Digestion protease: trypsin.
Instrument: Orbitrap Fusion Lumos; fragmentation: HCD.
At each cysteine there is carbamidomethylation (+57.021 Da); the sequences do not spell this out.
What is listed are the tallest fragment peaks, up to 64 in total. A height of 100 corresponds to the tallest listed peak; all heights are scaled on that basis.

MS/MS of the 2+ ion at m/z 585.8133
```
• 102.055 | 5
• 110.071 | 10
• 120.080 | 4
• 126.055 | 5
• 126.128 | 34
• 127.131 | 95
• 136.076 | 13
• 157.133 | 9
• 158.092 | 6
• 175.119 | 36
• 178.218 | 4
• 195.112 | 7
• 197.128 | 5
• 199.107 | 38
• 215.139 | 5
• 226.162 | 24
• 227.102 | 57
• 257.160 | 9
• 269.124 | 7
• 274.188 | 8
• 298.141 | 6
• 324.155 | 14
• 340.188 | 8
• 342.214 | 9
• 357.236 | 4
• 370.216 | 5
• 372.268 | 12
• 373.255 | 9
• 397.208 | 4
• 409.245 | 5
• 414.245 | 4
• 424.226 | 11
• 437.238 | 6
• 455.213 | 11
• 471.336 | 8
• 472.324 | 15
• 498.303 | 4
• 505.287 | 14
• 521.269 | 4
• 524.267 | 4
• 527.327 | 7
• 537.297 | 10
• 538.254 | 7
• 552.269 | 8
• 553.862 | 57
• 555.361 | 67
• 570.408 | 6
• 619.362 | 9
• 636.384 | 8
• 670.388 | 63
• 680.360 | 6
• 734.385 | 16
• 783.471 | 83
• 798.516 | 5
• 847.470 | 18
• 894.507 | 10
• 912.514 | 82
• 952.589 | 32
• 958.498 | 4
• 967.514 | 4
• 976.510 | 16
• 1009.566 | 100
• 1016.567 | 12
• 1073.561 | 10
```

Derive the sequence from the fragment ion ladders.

With m/z 585.8133 and charge 2+, the precursor has a neutral mass of 1169.612 Da.

Reading from the C-terminal end, the y series starts at water plus a proton (19.018):
y1 175.119: +156.101 = R
y2 274.188: +99.069 = V
y3 373.255: +99.067 = V
y4 472.324: +99.069 = V
y5 619.362: +147.038 = M(+15.99)
y6 734.385: +115.023 = D
y7 847.470: +113.085 = L/I
y8 976.510: +129.040 = E
y9 1073.561: +97.051 = P
Delta mass, final y ion to intact peptide (MH+): 97.06 = P

b series from the N-terminal end, starting value H+ (1.007):
b2 195.112: +194.105 = a gap consistent with P + P
b3 324.155: +129.043 = E
b4 437.238: +113.083 = L/I
b5 552.269: +115.031 = D

The match is PPEIDM[Oxidation]VVVR (calculated mass 1169.611 Da). Caveat: nothing in these steps tells L from I.

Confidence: firm, 99%
Marked peaks: [(102.055, "immonium E"), (158.092, "y(1)-NH3"), (175.119, "y(1)"), (195.112, "b(2)"), (257.160, "y(2)-NH3"), (274.188, "y(2)"), (324.155, "b(3)"), (373.255, "y(3)"), (409.245, "a(4)"), (437.238, "b(4)"), (472.324, "y(4)"), (524.267, "a(5)"), (552.269, "b(5)"), (555.361, "y(5)-CH4SO"), (619.362, "y(5)"), (670.388, "y(6)-CH4SO"), (734.385, "y(6)"), (783.471, "y(7)-CH4SO"), (847.470, "y(7)"), (912.514, "y(8)-CH4SO"), (958.498, "y(8)-H2O"), (976.510, "y(8)"), (1009.566, "y(9)-CH4SO"), (1073.561, "y(9)")]